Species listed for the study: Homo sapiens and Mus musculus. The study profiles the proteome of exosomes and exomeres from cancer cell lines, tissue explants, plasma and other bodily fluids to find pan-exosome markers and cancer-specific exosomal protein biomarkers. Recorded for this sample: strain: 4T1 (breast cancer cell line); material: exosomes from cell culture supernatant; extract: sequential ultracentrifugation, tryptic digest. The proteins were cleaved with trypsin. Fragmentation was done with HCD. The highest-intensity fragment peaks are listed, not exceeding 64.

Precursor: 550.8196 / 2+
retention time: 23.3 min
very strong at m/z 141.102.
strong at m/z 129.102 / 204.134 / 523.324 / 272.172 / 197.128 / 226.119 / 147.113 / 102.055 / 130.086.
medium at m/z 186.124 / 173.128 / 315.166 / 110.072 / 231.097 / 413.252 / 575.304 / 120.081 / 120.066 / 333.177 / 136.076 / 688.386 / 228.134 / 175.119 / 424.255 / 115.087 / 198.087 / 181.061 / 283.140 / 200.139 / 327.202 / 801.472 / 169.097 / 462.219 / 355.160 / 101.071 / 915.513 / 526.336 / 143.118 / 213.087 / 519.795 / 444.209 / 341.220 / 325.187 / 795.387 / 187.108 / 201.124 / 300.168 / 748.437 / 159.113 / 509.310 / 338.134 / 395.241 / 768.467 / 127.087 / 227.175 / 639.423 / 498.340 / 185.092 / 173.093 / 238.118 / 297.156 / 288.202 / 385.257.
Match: [Carbamidomethyl]-KNIILEEGK, 0.80; K[Carbamidomethyl]NIILEEGK, 0.10
The site of the modification is ambiguous.
Marked peaks (first sequence): y1 147.11 | y2 204.13 | y3 333.18 | y4 462.22 | y5 575.30 | y6 688.39 | y7 801.47 | y8 915.51 | b1 186.12 | b2 300.17 | b3 413.25 | b4 526.34 | b5 639.42 | b6 768.47 | y1-H2O 129.10 | y1-NH3 130.09 | y2-NH3 187.11 | y3-H2O 315.17 | y4-H2O 444.21 | b2-NH3 283.14 | b3-H2O 395.24 | b4-NH3 509.31 | a2 272.17 | a3 385.26 | a4 498.34 | internal NII 341.22 | Imm-E 102.06